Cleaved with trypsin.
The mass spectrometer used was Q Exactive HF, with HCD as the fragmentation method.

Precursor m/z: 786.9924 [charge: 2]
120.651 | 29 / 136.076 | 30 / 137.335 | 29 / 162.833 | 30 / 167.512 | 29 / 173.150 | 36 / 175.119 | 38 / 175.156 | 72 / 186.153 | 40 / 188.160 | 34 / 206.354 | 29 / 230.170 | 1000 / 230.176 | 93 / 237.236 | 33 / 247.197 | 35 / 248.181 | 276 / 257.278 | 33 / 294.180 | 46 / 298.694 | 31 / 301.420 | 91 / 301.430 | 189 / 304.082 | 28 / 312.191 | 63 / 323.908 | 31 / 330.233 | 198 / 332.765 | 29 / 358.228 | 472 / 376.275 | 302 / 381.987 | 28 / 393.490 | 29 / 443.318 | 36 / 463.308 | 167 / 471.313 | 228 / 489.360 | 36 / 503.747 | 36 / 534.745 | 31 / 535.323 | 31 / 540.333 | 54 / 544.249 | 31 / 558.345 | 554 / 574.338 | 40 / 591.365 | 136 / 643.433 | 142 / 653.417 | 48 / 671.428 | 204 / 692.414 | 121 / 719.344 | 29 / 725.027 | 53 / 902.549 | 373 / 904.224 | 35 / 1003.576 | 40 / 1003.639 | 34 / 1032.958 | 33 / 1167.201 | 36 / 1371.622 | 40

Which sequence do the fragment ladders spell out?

The neutral mass calculated from the precursor m/z 786.9924 and charge 2+ is 1571.970 Da.

Here is the y series, read from the C-terminus and starting from water plus a proton (19.018):
y1 376.275: +357.257 = K(+229.16)
y2 463.308: +87.033 = S
y3 591.365: +128.057 = Q
y4 692.414: +101.049 = T
y6 902.549: +210.135 = a gap that may be L/I + P (this step gives no order)
The whole peptide (MH+) lies 670.43 above the last y ion, matching residues left unassigned

The b series is read from the N-terminus and starts from a proton (1.007):
b1 358.228: +357.221 = Q with the terminal +229.16
b2 471.313: +113.085 = L/I
b3 558.345: +87.032 = S
b4 671.428: +113.083 = L/I

What the steps support is (tmt)-QLSL(210.135 Da)TQSK(tmt); they leave the rest open. Read L as L or I.

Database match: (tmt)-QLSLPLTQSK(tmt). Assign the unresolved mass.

210.135: PL, 210.137 by calculation
Whole peptide: calculated 1571.965 Da, measured 1571.970.

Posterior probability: 99%
Interpreted peaks: intact tag (230.17), int(PLT-18) (294.18), int(PLT) (312.19), a1 (330.23), b1 (358.23), y1 (376.28), a2 (443.32), y2 (463.31), b2 (471.31), b3-18 (540.33), b3 (558.35), y3-17 (574.34), y3 (591.37), a4 (643.43), b4-18 (653.42), b4 (671.43), y4 (692.41), y6 (902.55)